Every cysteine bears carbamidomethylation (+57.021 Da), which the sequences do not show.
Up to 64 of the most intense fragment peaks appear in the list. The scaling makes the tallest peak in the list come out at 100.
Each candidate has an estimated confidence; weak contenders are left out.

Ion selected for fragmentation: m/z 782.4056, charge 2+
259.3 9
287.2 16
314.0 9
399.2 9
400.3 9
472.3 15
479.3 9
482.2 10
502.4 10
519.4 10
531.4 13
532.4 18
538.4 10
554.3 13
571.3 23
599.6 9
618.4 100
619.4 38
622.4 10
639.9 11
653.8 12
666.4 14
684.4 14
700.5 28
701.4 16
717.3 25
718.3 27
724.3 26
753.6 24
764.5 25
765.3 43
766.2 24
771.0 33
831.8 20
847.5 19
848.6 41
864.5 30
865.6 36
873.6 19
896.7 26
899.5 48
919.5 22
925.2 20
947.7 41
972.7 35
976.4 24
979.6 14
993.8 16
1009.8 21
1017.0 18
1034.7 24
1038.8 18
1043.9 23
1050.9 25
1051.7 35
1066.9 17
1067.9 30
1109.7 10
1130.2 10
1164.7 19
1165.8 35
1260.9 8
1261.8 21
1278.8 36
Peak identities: a2 at 259.3, b2 at 287.2, b3 at 400.3, y5 at 531.4, b5-17 at 554.3, b5 at 571.3, y6 at 618.4, y6+i at 619.4, b6 at 700.5, b6+i at 701.4, y7 at 717.3, b7 at 847.5, y8 at 864.5, y9 at 993.8, y11 at 1164.7, y12-17 at 1260.9
Proposed sequence: [+26.0157]-IFLNGEFVSPSEAK
Posterior probability: 0.85
Theoretical neutral mass: 1562.7981 Da
From protein: D-alanine aminotransferase (dat, P63511)
Taxon: Staphylococcus aureus
Observed mass: 1562.797 Da
Order not shown by the fragments: I1-F2, N4-G5, P10-K14

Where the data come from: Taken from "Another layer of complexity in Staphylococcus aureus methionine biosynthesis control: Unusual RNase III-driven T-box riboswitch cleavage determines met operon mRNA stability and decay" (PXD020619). Sample origin: Staphylococcus aureus subsp. aureus str. Newman. Experimental condition: strain: Newman; material: cells; medium: chemically defined medium without methionine; treatment: methionine addition after methionine deprivation; dose: 10 mM methionine. The enzyme used for digestion was trypsin. Fragment tolerance: 0.5 m/z.